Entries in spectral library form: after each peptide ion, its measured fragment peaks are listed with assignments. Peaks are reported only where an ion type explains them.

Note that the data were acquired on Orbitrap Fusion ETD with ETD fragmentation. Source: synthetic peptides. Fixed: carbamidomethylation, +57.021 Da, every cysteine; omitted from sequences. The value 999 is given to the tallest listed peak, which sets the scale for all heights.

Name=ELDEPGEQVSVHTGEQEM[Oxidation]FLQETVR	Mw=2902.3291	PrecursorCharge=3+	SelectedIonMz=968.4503
m/z (Th)	Relative intensity	ion
787.354	119	c7
876.481	118	z7
1023.518	158	z8
1039.524	155	y8
1101.511	181	c10
1152.553	139	z9
1153.559	183	z9+H
1209.068	427	c21++
1265.583	999	z22++
1273.601	200	c22++
1323.101	680	z23++
1337.634	183	c12
1379.643	357	z24++
1409.658	374	z11
1467.684	327	z12+H
1495.713	463	c14
1567.743	177	z13
1624.736	159	c15
1625.749	186	c15 13C
1803.857	162	z15
1881.848	544	c17
1891.884	362	z16+H
//
P(correct): 99%